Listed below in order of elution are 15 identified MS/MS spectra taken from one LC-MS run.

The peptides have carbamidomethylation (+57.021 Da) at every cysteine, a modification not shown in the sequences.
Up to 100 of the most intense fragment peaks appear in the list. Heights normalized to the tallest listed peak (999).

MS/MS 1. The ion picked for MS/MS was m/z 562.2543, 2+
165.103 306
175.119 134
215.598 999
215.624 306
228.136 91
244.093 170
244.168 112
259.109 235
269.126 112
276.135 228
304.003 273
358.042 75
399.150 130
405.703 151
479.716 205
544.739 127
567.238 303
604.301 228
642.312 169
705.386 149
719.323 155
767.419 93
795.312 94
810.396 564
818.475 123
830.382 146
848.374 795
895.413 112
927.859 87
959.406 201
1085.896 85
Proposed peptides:
1. FQEDQETAR: high, 99%
Theoretical neutral mass: 1122.4942 Da; Mass error: -0.1 ppm; Explained intensity: 31%; Protein match: Transcription factor 25 (TCF25, F1MYH7); Order not shown by the fragments: F1-Q2, Q5-A8
Peak identities: 175.119 y1; 259.109 b2-NH3; 276.135 b2; 479.716 y8-H2O 2+; 604.301 y5; 719.323 y6; 848.374 y7; 959.406 y8-NH3

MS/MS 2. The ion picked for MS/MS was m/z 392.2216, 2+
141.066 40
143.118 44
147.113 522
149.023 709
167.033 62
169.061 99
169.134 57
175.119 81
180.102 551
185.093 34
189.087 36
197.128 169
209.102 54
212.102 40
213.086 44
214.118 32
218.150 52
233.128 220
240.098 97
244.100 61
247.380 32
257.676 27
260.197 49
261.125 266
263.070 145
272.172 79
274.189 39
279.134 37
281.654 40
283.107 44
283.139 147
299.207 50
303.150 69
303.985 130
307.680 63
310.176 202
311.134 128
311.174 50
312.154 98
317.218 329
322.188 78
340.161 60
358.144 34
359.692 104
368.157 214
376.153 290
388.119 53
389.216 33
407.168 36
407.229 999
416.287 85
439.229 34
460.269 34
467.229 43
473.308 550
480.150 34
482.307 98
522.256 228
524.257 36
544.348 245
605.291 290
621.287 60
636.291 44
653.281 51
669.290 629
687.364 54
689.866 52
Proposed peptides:
1. [Gln->pyro-Glu]-QQAAALAK: fairly high, 90%
Theoretical neutral mass: 782.4287 Da; Mass error: -0.0 ppm; Explained intensity: 19%; Protein match: Thyroglobulin (TG, P01267); Order not shown by the fragments: Q1-Q2, A4-L6
Peak identities: 147.113 y1; 212.102 a2; 218.150 y2; 240.098 b2; 283.139 a3; 311.134 b3; 473.308 y5; 544.348 y6

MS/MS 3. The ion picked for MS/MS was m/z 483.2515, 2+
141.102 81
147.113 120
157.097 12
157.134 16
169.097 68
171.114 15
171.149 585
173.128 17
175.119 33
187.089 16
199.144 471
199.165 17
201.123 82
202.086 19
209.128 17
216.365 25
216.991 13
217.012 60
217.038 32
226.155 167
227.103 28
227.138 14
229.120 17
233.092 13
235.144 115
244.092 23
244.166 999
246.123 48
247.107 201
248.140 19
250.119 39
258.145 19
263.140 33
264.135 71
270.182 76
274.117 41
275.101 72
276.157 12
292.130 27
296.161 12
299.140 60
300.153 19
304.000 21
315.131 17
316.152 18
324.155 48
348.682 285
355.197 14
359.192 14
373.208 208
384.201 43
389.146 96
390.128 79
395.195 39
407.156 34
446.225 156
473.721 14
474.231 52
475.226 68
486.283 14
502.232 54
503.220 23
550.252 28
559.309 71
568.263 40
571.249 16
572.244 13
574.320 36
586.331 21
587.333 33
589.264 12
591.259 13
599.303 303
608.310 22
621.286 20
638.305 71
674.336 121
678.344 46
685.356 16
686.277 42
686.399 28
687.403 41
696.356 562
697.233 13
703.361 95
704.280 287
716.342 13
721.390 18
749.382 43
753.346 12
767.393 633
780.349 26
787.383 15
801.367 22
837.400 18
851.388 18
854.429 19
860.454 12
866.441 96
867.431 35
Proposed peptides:
1. VYEANLEK: fairly high, 90%
Theoretical neutral mass: 964.4866 Da; Mass error: +2.0 ppm; Explained intensity: 7%; Protein match: Arf-GAP with coiled-coil, ANK repeat and PH domain-containing protein (ACAP2, A0AAA9TC46); Order not shown by the fragments: A4-L6
Peak identities: 147.113 y1; 235.144 a2; 258.145 y2-H2O; 263.140 b2; 276.157 y2; 574.320 y5; 685.356 y6-H2O; 703.361 y6; 801.367 b7-H2O; 866.441 y7
Probably mixed in: QYDISDPK, 2+, precursor 483.23. Ions: 244.166 y2; 292.130 b2; 359.192 y3; 407.156 b3; 446.225 y4; 559.309 y5; 674.336 y6; 837.400 y7

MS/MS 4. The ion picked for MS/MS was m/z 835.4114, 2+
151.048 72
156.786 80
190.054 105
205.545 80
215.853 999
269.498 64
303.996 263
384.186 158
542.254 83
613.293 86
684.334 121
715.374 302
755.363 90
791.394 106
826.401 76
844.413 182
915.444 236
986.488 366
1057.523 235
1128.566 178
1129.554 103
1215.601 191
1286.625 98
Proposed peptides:
1. APASGASAAAAEPAGSVER: fairly high, 90%
Theoretical neutral mass: 1668.8067 Da; Mass error: +0.9 ppm; Explained intensity: 56%; Protein match: E3 ubiquitin-protein ligase RNF213 (LOC509283, A0A3Q1LV49); Order not shown by the fragments: A1-G5, P13-R19
Peak identities: 384.186 b5; 542.254 b7; 613.293 b8; 684.334 b9; 715.374 y7; 755.363 b10; 826.401 b11; 844.413 y8; 915.444 y9; 986.488 y10; 1057.523 y11; 1128.566 y12; 1215.601 y13; 1286.625 y14

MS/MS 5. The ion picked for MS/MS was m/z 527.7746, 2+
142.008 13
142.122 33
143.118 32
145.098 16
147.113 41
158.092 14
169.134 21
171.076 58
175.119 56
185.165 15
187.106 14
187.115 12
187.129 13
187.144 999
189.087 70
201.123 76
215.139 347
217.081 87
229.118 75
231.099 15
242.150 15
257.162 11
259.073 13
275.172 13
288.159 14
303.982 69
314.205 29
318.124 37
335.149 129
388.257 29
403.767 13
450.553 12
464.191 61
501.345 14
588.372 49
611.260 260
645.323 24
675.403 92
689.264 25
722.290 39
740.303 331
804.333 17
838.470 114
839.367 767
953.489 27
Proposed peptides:
1. TDYSSILQK: fairly high, 90%
Theoretical neutral mass: 1053.5342 Da; Mass error: +0.4 ppm; Explained intensity: 13%; Protein match: Formin binding protein 1 (FNBP1, G5E6K6); Order not shown by the fragments: none
Peak identities: 147.113 y1; 189.087 a2; 217.081 b2; 257.162 y2-H2O; 275.172 y2; 388.257 y3; 501.345 y4; 588.372 y5; 675.403 y6; 838.470 y7; 953.489 y8

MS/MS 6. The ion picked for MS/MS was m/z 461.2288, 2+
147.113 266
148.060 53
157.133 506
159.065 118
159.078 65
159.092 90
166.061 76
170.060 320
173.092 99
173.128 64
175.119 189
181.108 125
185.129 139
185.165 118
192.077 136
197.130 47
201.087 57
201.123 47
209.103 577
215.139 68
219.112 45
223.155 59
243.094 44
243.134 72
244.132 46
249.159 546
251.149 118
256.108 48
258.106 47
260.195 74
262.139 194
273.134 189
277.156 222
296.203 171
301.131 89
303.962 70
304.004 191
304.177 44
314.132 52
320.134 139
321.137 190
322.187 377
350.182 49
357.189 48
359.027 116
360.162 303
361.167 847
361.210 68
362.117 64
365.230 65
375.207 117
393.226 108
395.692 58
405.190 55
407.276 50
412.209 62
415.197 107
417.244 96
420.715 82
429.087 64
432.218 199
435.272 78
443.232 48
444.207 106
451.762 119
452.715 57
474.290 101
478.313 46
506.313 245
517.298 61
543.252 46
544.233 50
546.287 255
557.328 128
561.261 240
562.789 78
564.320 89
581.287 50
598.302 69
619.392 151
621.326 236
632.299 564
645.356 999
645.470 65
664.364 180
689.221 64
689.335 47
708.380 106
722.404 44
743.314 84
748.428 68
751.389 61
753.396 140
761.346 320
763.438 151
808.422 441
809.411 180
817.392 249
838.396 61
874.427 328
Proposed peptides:
1. NWM[Oxidation]LVDK: fairly high, 90%
Theoretical neutral mass: 920.4426 Da; Mass error: +0.5 ppm; Explained intensity: 10%; Protein match: Adenosine kinase (ADK, A0AAA9TAD8); Order not shown by the fragments: N1-W2
Peak identities: 147.113 y1; 159.092 imm(W); 244.132 y2-H2O; 262.139 y2; 273.134 a2; 301.131 b2; 361.210 y3; 395.692 y6-NH3 2+; 452.715 prec-NH3 2+; 474.290 y4; 557.328 y5-CH4SO; 621.326 y5

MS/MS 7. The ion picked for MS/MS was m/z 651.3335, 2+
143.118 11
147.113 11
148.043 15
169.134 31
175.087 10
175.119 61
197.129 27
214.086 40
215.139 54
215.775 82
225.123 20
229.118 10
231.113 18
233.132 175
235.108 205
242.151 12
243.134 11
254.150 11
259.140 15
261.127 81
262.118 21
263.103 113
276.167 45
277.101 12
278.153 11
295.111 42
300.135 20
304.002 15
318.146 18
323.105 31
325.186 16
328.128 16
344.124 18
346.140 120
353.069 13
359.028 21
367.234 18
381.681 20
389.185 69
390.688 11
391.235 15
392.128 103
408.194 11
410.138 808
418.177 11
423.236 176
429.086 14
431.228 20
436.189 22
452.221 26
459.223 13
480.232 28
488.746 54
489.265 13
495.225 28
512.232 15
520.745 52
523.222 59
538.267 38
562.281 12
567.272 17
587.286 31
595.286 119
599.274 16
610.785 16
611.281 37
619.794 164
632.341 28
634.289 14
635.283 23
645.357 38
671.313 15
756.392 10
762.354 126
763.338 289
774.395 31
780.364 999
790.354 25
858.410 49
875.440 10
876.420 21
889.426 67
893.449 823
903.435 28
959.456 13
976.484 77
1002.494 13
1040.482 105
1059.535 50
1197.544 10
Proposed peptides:
1. ELGLDEGVDNLK: fairly high, 90%
Theoretical neutral mass: 1300.6511 Da; Mass error: +1.1 ppm; Explained intensity: 5%; Protein match: DnaJ homolog subfamily C member 9 (DNAJC9, A0A3Q1NAY5); Order not shown by the fragments: E1-L2, G7-V8, D9-L11
Peak identities: 147.113 y1; 215.139 a2; 225.123 b2-H2O; 243.134 b2; 489.265 y4; 645.357 y6; 756.392 y7-H2O; 774.395 y7; 889.426 y8; 1002.494 y9; 1059.535 y10

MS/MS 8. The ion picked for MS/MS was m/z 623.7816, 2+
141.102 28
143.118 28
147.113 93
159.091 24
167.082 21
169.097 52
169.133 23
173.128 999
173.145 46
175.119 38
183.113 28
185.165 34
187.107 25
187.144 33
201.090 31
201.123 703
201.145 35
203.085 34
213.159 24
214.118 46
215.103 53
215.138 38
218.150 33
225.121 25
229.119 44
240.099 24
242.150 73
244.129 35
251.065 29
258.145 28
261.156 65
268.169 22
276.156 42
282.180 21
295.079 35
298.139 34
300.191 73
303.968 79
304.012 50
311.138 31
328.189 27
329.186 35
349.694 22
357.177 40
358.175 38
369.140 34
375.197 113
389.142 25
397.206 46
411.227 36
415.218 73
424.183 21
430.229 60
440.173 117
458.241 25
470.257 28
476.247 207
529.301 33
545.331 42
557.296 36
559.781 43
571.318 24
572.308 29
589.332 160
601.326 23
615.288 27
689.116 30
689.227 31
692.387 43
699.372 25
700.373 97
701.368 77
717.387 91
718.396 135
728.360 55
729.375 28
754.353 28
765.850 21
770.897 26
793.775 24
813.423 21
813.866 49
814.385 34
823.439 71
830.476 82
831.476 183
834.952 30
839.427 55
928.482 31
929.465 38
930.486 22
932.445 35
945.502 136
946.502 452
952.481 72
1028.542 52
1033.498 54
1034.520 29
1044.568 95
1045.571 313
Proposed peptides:
1. M[Oxidation]M[Oxidation]EMFGLVEK: fairly high, 90%
Theoretical neutral mass: 1245.5444 Da; Mass error: +3.4 ppm; Explained intensity: 5%; Protein match: Collagen alpha-1(XIV) chain (COL14A1, E1BA17); Order not shown by the fragments: M4-F5, G6-V8
Peak identities: 147.113 y1; 258.145 y2-H2O; 276.156 y2; 295.079 b2; 545.331 y5; 823.439 y7; 952.481 y8
Probably mixed in: SLVDLQLTNNK, 2+, precursor 622.85. Ions: 201.123 b2; 261.156 y2; 300.191 b3; 375.197 y3; 415.218 b4; 476.247 y4; 589.332 y5; 717.387 y6; 830.476 y7; 945.502 y8; 1044.568 y9

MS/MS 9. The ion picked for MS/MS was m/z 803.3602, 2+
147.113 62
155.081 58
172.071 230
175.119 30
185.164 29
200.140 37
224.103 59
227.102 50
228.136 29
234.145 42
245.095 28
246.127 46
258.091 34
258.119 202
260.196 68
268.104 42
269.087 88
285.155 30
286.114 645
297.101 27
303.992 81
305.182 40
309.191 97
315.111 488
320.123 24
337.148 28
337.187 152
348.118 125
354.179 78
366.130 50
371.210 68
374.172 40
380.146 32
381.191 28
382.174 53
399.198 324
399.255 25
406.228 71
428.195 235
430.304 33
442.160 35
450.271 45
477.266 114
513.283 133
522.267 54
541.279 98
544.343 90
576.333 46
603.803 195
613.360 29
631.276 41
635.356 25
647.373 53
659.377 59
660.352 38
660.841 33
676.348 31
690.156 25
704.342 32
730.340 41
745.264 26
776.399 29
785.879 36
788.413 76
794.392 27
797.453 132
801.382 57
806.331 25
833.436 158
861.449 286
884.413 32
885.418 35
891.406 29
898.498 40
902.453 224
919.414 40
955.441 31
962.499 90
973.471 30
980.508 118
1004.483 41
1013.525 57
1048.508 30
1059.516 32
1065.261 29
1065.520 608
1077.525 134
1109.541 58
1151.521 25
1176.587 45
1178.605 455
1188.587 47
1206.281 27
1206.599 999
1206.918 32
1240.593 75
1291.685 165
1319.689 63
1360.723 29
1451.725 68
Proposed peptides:
1. DSYYDTPELSLM[Oxidation]R: fairly high, 90%
Theoretical neutral mass: 1604.7028 Da; Mass error: +1.9 ppm; Explained intensity: 12%; Protein match: Thiamine-triphosphatase (THTPA, Q8MKF1); Order not shown by the fragments: D1-Y3, P7-E8, S10-M12
Peak identities: 175.119 y1; 348.118 b3-H2O; 366.130 b3; 522.267 y4; 635.356 y5; 745.264 b6; 797.453 y7-CH4SO; 861.449 y7; 898.498 y8-CH4SO; 962.499 y8; 1013.525 y9-CH4SO; 1059.516 y9-H2O; 1077.525 y9; 1176.587 y10-CH4SO; 1240.593 y10

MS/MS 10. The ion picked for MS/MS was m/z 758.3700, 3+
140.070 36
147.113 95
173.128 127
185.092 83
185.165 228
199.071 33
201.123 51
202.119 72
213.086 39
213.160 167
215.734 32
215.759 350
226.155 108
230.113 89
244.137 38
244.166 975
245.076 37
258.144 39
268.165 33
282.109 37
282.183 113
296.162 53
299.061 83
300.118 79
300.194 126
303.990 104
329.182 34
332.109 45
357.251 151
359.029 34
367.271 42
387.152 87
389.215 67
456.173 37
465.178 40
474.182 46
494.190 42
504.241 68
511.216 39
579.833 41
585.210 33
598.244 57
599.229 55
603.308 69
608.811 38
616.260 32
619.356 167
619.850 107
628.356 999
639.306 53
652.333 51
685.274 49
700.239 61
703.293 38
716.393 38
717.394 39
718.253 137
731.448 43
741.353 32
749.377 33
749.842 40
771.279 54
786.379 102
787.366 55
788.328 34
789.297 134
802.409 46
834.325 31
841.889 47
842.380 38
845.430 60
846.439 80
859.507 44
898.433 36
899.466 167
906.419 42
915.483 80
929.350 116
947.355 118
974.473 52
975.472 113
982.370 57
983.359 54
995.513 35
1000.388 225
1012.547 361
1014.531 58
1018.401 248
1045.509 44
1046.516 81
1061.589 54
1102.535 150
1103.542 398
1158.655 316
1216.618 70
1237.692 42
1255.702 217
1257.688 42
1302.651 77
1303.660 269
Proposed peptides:
1. QTPSDSSEDAPPTTQNFIIPK: high, 99%
Theoretical neutral mass: 2272.0859 Da; Mass error: +1.0 ppm; Explained intensity: 48%; Protein match: Serine/threonine-protein phosphatase 2A activator (PTPA, Q2KJ44); Order not shown by the fragments: Q1-T2, P3-S6, E8-D9, N16-I18
Peak identities: 147.113 y1; 185.092 int. PS; 202.119 a2; 213.086 b2-NH3; 226.155 y2-H2O; 230.113 b2; 244.166 y2; 245.076 int. ED; 282.109 int. PSD-H2O; 296.162 int. PPT; 300.118 int. PSD; 332.109 int. SED; 357.251 y3; 387.152 int. PSDS; 474.182 int. PSDSS; 511.216 b5-H2O; 579.833 y10 2+; 598.244 b6-H2O; 599.229 b6-NH3; 616.260 b6; 619.356 y11-H2O 2+; 619.850 y11-NH3 2+; 628.356 y11 2+; 685.274 b7-H2O; 703.293 b7; 731.448 y6; 859.507 y7; 929.350 b9-H2O; 947.355 b9; 1000.388 b10-H2O; 1018.401 b10; 1061.589 y9; 1158.655 y10; 1237.692 y11-H2O; 1255.702 y11
Probably mixed in: LVSIGAEEIVDGNAK, 2+, precursor 757.91. Ions: 213.160 b2; 300.194 b3; 389.215 y4; 504.241 y5; 603.308 y6; 716.393 y7; 1102.535 y11; 1302.651 y13

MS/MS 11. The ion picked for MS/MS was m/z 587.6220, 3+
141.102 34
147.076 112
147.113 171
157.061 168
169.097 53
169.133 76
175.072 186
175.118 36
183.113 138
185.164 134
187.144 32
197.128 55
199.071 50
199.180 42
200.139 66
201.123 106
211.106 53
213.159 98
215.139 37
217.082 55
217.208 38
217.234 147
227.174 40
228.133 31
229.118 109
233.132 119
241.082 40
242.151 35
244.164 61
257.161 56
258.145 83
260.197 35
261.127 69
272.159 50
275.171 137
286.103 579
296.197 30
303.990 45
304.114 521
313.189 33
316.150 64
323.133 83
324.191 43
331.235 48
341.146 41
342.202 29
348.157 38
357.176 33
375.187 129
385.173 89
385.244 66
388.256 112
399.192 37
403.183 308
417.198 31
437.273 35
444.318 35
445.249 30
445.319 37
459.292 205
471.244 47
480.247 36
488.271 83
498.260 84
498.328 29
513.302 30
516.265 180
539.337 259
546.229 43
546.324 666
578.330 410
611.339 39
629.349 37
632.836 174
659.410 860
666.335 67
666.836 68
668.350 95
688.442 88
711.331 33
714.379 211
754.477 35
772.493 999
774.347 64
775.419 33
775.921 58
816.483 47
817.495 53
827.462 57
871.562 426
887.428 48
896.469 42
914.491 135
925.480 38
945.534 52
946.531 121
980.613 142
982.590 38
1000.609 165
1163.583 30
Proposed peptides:
1. ETQAPAYLIDLM[Oxidation]HDK: fairly high, 90%
Theoretical neutral mass: 1759.8451 Da; Mass error: -0.5 ppm; Explained intensity: 5%; Protein match: Kinesin associated protein 3 (KIFAP3, A0AAA9S661); Order not shown by the fragments: E1-A4, P5-A6, Y7-L8, D10-L11, H13-D14
Peak identities: 147.113 y1; 341.146 b3-H2O; 399.192 y3; 546.229 y4; 666.335 y11 2+; 666.836 y11 2+ isotope; 774.347 y6; 887.428 y7; 1163.583 y9

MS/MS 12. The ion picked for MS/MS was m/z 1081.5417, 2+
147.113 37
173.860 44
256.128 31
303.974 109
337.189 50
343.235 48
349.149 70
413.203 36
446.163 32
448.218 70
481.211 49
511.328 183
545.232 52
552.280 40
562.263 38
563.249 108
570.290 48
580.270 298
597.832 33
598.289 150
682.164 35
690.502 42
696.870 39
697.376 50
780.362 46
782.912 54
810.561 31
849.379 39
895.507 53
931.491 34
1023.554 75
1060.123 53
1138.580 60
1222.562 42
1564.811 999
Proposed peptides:
1. DQGPTVPETVDQGPMVPAPVK: fairly high, 90%
Theoretical neutral mass: 2161.0725 Da; Mass error: -1.7 ppm; Explained intensity: 67%; Protein match: Microtubule associated protein 6 (MAP6, E1B919); Order not shown by the fragments: D1-G3, P4-V6, P7-V10, G13-V16, P17-A18, P19-V20
Peak identities: 147.113 y1; 256.128 int. GPT; 343.235 y3; 481.211 b5-H2O; 511.328 y5; 570.290 a6; 580.270 b6-H2O; 598.289 b6; 782.912 y15 2+; 895.507 y9; 931.491 y18 2+; 1023.554 y10; 1138.580 y11; 1564.811 y15

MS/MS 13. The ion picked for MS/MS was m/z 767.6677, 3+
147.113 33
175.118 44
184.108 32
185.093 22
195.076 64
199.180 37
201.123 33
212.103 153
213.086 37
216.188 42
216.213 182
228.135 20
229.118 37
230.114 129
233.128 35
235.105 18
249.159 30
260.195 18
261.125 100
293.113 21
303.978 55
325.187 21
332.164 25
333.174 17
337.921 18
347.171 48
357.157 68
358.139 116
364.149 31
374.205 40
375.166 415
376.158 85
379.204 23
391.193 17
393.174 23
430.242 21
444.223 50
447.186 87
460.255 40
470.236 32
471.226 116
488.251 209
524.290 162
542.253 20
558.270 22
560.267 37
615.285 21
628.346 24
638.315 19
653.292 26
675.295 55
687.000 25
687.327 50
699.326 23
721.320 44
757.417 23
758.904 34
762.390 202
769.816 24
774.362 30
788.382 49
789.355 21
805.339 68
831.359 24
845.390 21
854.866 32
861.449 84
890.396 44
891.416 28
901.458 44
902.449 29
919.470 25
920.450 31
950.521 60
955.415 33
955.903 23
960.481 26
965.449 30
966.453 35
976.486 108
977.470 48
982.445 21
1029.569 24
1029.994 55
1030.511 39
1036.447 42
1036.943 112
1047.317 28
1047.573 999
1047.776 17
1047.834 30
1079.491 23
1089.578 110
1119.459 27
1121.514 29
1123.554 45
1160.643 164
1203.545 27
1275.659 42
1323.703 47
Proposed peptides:
1. TQYEAVASSNMHEAEEWYR: high, 99%
Theoretical neutral mass: 2299.9804 Da; Mass error: +0.4 ppm; Explained intensity: 18%; Protein match: Glial fibrillary acidic protein (GFAP, Q28115); Order not shown by the fragments: T1-Q2, S8-H12, E13-E15, E16-Y18
Peak identities: 175.118 y1; 212.103 b2-H2O; 213.086 b2-NH3; 230.114 b2; 375.166 b3-H2O; 393.174 b3; 653.292 y4; 675.295 b6-NH3; 769.816 y12 2+; 805.339 y13 2+; 854.866 y14 2+; 890.396 y15 2+; 982.445 y7; 1036.447 y17 2+
Probably mixed in: DPYALDVPNTAFGR, 2+, precursor 768.38. Ions: 447.186 b4; 560.267 b5; 762.390 y7; 774.362 b7; 976.486 y9

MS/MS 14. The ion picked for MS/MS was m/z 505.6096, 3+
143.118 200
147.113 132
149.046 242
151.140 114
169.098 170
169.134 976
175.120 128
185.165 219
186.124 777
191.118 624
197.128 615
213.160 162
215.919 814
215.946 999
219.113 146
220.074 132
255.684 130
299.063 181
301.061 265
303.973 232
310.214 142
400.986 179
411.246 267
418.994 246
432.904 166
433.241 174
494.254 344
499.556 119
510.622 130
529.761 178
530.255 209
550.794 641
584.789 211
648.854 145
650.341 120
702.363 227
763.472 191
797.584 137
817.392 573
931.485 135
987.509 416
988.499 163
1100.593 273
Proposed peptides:
1. AFPVLGIDYQHVR: high, 99%
Theoretical neutral mass: 1513.8041 Da; Mass error: +1.9 ppm; Explained intensity: 34%; Protein match: Sodium/hydrogen exchanger 1 (SLC9A1, Q28036); Order not shown by the fragments: A1-F2, P3-V4, G6-I7, Y9-Q10, H11-V12
Peak identities: 175.120 y1; 191.118 a2; 219.113 b2; 310.214 int. PVL; 411.246 y3; 432.904 y11 3+; 433.241 y11 3+ isotope; 494.254 y8 2+; 550.794 y9 2+; 648.854 y11 2+; 702.363 y5; 817.392 y6; 987.509 y8; 1100.593 y9

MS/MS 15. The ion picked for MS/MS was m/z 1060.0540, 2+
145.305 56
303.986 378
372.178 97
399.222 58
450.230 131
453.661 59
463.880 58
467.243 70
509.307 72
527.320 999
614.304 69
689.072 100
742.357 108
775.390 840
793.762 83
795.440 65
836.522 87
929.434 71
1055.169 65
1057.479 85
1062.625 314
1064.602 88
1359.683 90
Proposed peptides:
1. EELIEEWQPEPLVPPVSK: fairly high, 90%
Theoretical neutral mass: 2118.0885 Da; Mass error: +2.3 ppm; Explained intensity: 46%; Protein match: Serine palmitoyltransferase 1 (SPTLC1, Q3MHG1); Order not shown by the fragments: E1-L3, I4-E5, E6-W7, P9-E10, P11-V13, P14-K18
Peak identities: 372.178 b3; 467.243 b4-H2O; 509.307 y5-H2O; 527.320 y5; 614.304 b5; 836.522 y8; 929.434 b7; 1057.479 b8; 1062.625 y10

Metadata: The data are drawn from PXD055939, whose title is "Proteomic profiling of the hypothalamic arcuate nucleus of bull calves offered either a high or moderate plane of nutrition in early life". The biological source of the sample is Bos taurus. Sample details: material: hypothalamic arcuate nucleus. The digesting enzyme was trypsin. Instrument: Q Exactive HF, HCD.